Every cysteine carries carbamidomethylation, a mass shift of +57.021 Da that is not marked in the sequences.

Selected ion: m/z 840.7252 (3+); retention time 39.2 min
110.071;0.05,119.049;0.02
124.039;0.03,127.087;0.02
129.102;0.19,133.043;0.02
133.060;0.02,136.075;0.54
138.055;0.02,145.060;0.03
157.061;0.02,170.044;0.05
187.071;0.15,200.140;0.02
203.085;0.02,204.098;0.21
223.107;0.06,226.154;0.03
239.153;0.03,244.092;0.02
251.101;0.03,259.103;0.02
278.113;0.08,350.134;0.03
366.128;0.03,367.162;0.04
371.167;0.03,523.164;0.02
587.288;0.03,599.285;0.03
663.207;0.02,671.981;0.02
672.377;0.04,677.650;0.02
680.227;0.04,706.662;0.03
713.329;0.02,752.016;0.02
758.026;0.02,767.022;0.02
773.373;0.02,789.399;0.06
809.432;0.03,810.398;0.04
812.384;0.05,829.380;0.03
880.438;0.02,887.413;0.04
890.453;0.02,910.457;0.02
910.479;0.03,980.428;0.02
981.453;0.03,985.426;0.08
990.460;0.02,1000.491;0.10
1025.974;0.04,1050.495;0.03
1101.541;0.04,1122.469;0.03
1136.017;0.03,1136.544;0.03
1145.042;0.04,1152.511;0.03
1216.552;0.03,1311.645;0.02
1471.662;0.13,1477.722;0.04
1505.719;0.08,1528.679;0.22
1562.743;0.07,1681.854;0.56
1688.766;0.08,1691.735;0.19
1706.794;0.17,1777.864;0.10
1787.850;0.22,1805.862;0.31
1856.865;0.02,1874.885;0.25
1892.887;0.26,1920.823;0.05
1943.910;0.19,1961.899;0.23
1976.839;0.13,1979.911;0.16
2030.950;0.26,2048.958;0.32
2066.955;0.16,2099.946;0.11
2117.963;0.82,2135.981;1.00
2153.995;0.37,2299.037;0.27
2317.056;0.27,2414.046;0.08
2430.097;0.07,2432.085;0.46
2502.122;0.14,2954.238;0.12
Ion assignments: Imm-H 110.071, Imm-Y 136.075, int(GS) 145.060, y2-NH3 187.071, y2 204.098, int(SY-CO) 223.107, b2 226.154, int(SY) 251.101, int(YN) 278.113, y3-NH3 350.134, y3 367.162, b6 672.377, b14-NH3 2+ 773.373, b7 809.432, b15 2+ 810.398, b8 910.479, y19 2+ 981.453, b19 2+ 990.460, y12 1152.511, b11 1311.645, a13 1477.722, b13 1505.719, b14 1562.743, b16-H2O 1688.766, b16 1706.794, a17 1777.864, b17-H2O 1787.850, b17 1805.862, b18-H2O 1874.885, b18 1892.887, y19 1961.899, b19 1979.911, b20-H2O 2048.958, b20 2066.955, b21-H2O 2135.981, b21 2153.995, b22-H2O 2299.037, b22 2317.056, b23-NH3 2414.046
Proposed peptide: KPGEFIHTNWTGHGGSVSSSSYNA
Estimated probability: 0.99
Mods: none
Chemical formula: C110H158N32O37
Precursor mass error: +2.9 ppm
Cleavages seen: 17 of 23
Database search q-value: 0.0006
Source protein: 6-phosphogluconate dehydrogenase, decarboxylating (Pgd, Q9DCD0)
Protein's organism: Mus musculus
Order not shown by the fragments: K1-P2, G3-F5, N9-T11, N23-A24

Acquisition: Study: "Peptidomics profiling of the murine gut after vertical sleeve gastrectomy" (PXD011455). The analysed material came from Mus musculus. The study asks whether raised plasma GLP-1 and PYY after bariatric surgery come from changes in gut hormone production. Peptides were profiled in stomach, intestinal regions and pancreas of mice after vertical sleeve gastrectomy or sham surgery. Was there a digestion step? No, the peptides were measured without protease treatment. The experiment used Q Exactive as its mass spectrometer.